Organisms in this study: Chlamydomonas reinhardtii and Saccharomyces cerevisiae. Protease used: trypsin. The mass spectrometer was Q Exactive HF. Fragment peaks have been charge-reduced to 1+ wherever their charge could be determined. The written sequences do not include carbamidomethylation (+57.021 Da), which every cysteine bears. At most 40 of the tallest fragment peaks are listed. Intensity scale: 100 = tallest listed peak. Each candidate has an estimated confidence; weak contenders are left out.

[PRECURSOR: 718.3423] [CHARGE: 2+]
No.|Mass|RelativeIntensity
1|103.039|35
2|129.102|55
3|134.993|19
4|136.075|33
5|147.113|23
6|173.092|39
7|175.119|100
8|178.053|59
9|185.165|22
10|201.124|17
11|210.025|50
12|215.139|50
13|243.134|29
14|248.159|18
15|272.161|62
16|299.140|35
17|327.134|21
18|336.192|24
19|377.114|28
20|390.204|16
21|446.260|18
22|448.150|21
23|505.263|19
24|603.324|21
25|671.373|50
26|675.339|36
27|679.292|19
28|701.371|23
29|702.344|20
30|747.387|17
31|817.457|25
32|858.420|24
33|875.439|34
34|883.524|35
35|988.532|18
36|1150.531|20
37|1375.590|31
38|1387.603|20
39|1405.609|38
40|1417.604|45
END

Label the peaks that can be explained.
  147.11 y1 +K
  248.16 y2 +T
  505.26 y5 +GAE
  747.39 y7 +LE
  875.44 y8 +Q
  988.53 y9 +I
  377.11 b3 +DNM[Oxidation]
  448.15 b4 +A
  129.10 y1-H2O
  858.42 y8-NH3

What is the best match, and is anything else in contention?
DNM[Oxidation]AIQLEGAETK
ID confidence: 99%